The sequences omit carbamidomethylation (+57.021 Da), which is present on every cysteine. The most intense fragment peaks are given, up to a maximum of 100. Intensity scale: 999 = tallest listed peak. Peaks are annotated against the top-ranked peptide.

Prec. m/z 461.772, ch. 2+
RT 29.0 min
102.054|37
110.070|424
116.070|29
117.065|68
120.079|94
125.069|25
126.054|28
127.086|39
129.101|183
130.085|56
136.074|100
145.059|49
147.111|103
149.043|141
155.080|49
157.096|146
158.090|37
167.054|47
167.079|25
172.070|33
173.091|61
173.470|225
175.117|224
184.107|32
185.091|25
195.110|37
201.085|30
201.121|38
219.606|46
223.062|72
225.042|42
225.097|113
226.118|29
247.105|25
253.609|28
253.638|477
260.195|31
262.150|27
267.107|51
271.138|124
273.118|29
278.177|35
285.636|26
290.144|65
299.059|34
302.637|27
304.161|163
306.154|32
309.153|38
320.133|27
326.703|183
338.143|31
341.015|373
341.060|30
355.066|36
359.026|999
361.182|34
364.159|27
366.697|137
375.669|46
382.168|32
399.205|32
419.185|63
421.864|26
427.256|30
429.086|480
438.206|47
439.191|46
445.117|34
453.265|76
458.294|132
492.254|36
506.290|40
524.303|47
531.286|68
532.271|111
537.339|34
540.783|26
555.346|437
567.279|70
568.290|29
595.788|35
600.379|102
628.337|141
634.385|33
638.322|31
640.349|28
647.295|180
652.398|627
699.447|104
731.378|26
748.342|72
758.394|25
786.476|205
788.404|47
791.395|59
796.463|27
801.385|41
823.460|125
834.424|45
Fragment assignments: 129.101 is a2, 130.085 is y1-NH3, 147.111 is y1, 157.096 is b2, 260.195 is y2, 271.138 is b3, 278.177 is y5++, 309.153 is int NPP, 326.703 is y6++, 458.294 is y4, 506.290 is int PPPTL, 537.339 is y5-H2O, 555.346 is y5, 634.385 is y6-H2O, 652.398 is y6, 823.460 is y8
Candidate sequences:
* VGNPPPTLK (confidence 99%)
Modified residues: none | Calculated monoisotopic mass: 921.5284 Da | Share of listed intensity explained: 24% | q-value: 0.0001 | Observed mass: 921.529 Da

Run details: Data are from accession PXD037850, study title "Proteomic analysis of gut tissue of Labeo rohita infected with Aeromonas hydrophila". Species of origin: Labeo rohita. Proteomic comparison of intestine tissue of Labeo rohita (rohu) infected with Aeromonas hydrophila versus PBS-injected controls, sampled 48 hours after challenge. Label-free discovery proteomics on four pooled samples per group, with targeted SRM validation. Sample details: material: intestine tissue; treatment: vehicle (PBS injection); time: 48 hours post infection. Proteins were cut into peptides with trypsin. Fragmentation was carried out by HCD, with Orbitrap Fusion as the instrument.